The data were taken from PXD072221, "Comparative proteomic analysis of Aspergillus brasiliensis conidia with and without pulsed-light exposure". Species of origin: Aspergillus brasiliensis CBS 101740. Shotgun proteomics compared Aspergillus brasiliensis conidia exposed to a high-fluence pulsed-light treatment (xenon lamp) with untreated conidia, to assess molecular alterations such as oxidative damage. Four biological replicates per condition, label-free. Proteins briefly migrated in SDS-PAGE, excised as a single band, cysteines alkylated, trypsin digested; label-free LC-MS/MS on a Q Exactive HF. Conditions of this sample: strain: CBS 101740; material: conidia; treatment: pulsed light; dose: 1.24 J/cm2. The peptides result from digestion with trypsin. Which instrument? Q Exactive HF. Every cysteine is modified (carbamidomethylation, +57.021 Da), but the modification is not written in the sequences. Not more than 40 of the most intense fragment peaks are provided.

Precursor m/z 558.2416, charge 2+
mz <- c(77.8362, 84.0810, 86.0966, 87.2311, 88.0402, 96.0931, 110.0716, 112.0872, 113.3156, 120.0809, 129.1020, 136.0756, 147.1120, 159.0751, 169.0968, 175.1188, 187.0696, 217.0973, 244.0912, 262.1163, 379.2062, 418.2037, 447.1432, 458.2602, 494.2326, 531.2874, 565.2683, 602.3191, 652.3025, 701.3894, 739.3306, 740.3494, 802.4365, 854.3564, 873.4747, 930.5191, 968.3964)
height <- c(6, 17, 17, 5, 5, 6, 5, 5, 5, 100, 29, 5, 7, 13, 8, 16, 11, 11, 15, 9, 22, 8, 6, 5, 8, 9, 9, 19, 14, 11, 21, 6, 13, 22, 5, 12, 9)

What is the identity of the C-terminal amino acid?
R, arginine.

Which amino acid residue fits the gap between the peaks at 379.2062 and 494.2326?
Taking the difference yields 115.0264, in agreement with aspartate (D), residue mass 115.0269.

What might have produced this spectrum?
FNDSSADFGR
Confidence: secure, 99%
Not ruled out: -

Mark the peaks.
imm. R-NH3: 112.0872
imm. F: 120.0809
SA internal: 159.0751
y1: 175.1188
b2: 262.1163
y3: 379.2062
b4-NH3: 447.1432
y4: 494.2326
y5: 565.2683
y6: 652.3025
y7: 739.3306
y8: 854.3564
y9: 968.3964
Another precursor seems to contribute: DAGATVAIGGER [z=2] - b2 187.0696, b3 244.0912, y4 418.2037, y5 531.2874, y6 602.3191, y7 701.3894, y8 802.4365, y9 873.4747